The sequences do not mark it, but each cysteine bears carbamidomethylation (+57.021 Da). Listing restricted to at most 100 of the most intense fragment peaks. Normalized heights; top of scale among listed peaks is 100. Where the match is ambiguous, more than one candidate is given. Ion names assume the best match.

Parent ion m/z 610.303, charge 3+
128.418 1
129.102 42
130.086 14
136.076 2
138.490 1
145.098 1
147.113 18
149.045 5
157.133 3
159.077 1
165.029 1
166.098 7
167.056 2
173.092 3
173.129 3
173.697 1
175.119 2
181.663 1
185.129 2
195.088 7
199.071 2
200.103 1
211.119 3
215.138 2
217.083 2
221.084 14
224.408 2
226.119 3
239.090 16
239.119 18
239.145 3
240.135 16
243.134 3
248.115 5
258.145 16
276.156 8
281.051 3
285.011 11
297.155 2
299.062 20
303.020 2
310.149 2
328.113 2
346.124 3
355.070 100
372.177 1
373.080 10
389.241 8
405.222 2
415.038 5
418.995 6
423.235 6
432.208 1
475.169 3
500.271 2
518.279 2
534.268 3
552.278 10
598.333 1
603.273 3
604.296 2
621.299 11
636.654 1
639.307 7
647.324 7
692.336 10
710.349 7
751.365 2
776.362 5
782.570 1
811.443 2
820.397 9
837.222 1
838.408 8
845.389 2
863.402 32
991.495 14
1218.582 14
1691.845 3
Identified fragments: 147.113 y1 +K | 276.156 y2 +E | 389.241 y3 +L | 518.279 y4 +E | 647.324 y5 +E | 776.362 y6 +E | 863.402 y7 +S | 432.208 y7++ | 991.495 y8 +K | 1691.845 y15 | 310.149 b3 +HTA | 423.235 b4 +L | 552.278 b5 +E | 639.307 b6 +S | 710.349 b7 +A | 838.408 b8 +Q | 129.102 y1-H2O | 130.086 y1-NH3 | 258.145 y2-H2O | 500.271 y4-H2O | 845.389 y7-H2O | 751.365 y13-H2O++ | 405.222 b4-H2O | 534.268 b5-H2O | 621.299 b6-H2O | 692.336 b7-H2O | 820.397 b8-H2O | 211.119 a2 | 604.296 p-H2O+++ | 328.113 int SEE-H2O | 346.124 int SEE | 372.177 int EEL | 475.169 int SEEE
Suggested sequence: HTALESAQKSEEELEK
Estimated probability: 0.99
Chemical formula: C76H125N21O31; Calculated monoisotopic mass: 1827.8850 Da; Explained intensity: 46%; Measured neutral mass: 1827.887 Da

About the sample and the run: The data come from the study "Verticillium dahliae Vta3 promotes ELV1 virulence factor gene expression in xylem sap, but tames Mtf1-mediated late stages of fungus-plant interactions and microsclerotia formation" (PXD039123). Sample: Verticillium dahliae JR2. Recorded for this sample: strain: JR2; material: mycelium; medium: potato dextrose medium; time: 5 days growth; extract: GFP-Trap pull-down eluate. Digested with trypsin. Measurements were performed with Q Exactive HF as the instrument. The peak lists were processed by MaxQuant, which moves fragments of known charge to their 1+ m/z.